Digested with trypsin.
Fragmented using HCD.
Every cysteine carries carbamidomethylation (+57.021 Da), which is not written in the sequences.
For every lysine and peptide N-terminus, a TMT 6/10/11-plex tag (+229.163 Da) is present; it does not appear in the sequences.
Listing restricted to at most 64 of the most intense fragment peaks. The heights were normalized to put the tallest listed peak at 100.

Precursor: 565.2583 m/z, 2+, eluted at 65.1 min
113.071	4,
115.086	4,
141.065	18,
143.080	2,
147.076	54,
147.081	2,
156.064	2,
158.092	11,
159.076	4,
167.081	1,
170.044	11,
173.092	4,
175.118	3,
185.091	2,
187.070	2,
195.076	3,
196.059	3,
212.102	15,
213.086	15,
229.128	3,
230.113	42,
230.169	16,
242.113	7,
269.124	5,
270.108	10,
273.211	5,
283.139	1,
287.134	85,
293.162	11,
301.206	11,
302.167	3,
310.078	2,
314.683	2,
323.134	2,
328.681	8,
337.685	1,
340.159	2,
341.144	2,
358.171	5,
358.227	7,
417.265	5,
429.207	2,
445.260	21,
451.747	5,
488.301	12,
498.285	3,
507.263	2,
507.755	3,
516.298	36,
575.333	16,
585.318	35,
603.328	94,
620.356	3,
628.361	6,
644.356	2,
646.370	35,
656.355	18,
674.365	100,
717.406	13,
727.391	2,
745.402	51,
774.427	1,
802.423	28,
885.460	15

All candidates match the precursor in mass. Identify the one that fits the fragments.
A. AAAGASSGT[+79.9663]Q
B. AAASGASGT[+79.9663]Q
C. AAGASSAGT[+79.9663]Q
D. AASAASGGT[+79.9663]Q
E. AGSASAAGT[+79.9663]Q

Candidate E, AGSASAAGT[+79.9663]Q. Matched b and y ions per candidate: 4 for A, 4 for B, 5 for C, 4 for D and 9 for E.

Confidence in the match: 99%
Fragment assignments:
147.076: y1
301.206: b1
358.227: b2
445.260: b3
516.298: b4
603.328: b5
674.365: b6
745.402: b7
802.423: b8
230.113: y2-H3PO4
310.078: y2-H2O
287.134: y3-H3PO4
358.171: y4-H3PO4
429.207: y5-H3PO4
498.285: b4-H2O
585.318: b5-H2O
656.355: b6-H2O
727.391: b7-H2O
885.460: b9-H3PO4
273.211: a1
417.265: a3
488.301: a4
575.333: a5
646.370: a6
717.406: a7
774.427: a8
115.086: AA-CO internal
141.065: SA-H2O internal
143.080: AA internal
159.076: SA internal
230.169: intact tag